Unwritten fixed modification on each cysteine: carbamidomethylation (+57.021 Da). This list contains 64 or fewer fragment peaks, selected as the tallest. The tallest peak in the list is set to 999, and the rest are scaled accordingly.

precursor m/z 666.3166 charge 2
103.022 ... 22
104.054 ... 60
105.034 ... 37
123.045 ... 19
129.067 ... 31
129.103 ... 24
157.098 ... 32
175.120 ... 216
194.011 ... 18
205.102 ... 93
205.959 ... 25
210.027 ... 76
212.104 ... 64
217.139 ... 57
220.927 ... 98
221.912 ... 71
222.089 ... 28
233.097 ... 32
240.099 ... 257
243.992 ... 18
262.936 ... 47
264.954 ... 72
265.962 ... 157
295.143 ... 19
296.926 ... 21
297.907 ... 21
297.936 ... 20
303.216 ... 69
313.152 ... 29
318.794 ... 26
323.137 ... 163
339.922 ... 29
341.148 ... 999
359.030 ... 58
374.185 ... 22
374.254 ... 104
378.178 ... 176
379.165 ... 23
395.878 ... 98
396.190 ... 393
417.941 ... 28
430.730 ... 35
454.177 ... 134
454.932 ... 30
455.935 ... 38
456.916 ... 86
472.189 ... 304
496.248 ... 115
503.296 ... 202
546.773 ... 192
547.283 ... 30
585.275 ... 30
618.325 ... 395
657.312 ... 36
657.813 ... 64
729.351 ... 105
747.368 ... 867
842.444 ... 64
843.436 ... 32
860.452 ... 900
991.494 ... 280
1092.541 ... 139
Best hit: (-17.03)-QQTMLEDEAKR [near certain]
Calculated monoisotopic mass: 1330.6187 Da; Share of listed intensity explained: 76%; Stretches of unproven order: Q1-Q2
Labelled peaks: 341.148 = b3, 860.452 = y7, 747.368 = y6, 618.325 = y5, 472.189 = b4, 991.494 = y8, 240.099 = b2, 175.120 = y1, 503.296 = y4, 546.773 = y9++, 323.137 = b3-H2O, 1092.541 = y9, 454.177 = b4-H2O, 496.248 = y8++, 729.351 = y6-H2O, 374.254 = y3, 205.102 = internal TM-CO, 303.216 = y2, 657.813 = prec-NH3++, 212.104 = a2, 842.444 = y7-H2O, 104.054 = imm M, 657.312 = prec-H2O++, 430.730 = y7++, 233.097 = internal TM, 585.275 = b5, 313.152 = a3, 222.089 = b2-H2O, 374.185 = y6++

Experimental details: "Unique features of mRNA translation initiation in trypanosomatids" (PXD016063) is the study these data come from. Species listed for the study: Leishmania tarentolae and Trypanosoma cruzi strain CL Brener. Protease: trypsin. Analysis was carried out on Q Exactive.